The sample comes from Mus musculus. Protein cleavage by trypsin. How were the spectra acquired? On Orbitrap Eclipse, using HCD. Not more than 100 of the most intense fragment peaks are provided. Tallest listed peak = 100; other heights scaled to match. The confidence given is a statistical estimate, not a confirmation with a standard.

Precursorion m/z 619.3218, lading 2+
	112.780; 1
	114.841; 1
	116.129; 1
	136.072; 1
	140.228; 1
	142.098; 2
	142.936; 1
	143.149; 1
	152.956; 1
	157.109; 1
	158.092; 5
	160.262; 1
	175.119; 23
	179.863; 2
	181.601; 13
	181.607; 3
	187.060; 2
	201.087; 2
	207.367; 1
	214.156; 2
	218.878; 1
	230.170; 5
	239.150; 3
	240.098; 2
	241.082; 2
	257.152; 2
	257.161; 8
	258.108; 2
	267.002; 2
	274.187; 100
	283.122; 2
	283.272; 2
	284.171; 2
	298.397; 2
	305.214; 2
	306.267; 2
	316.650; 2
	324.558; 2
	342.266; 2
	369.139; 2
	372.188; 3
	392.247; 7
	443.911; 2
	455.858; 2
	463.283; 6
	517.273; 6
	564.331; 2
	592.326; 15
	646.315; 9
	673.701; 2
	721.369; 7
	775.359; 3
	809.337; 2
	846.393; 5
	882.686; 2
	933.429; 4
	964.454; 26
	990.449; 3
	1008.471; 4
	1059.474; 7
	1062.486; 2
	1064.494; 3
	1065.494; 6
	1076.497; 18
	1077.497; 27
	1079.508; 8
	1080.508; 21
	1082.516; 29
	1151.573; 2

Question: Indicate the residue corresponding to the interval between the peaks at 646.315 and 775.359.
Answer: The step is 129.044; glutamate (E) has residue mass 129.043 and matches it.

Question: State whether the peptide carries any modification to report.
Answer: Yes, the peptide has a TMTpro tag on the N-terminus.

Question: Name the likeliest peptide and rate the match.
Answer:
* [TMTpro]-SAEEQDVR (prob. 0.99)

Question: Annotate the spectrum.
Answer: 157.109 is y1-H2O+, 158.092 is y1-NH3+, 175.119 is y1+, 201.087 is int AE, 240.098 is int EQ-H2O, 257.161 is y2-NH3+, 258.108 is int EQ, 274.187 is y2+, 305.214 is tag ion, 372.188 is y3-NH3+, 392.247 is b1+, 463.283 is b2+, 517.273 is y4+, 564.331 is a3+, 592.326 is b3+, 646.315 is y5+, 721.369 is b4+, 775.359 is y6+, 846.393 is y7+, 964.454 is b6+

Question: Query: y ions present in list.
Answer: y1, y2, y4, y5, y6 and y7.

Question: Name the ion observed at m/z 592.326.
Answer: m/z 592.326 is assigned as b3+, that is, the first 3 residues (SAE), charge 1+.

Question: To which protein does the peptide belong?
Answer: Phosphoacetylglucosamine mutase (Pgm3, Q9CYR6), residues 96 to 103.

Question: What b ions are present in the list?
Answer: b1, b2, b3, b4 and b6.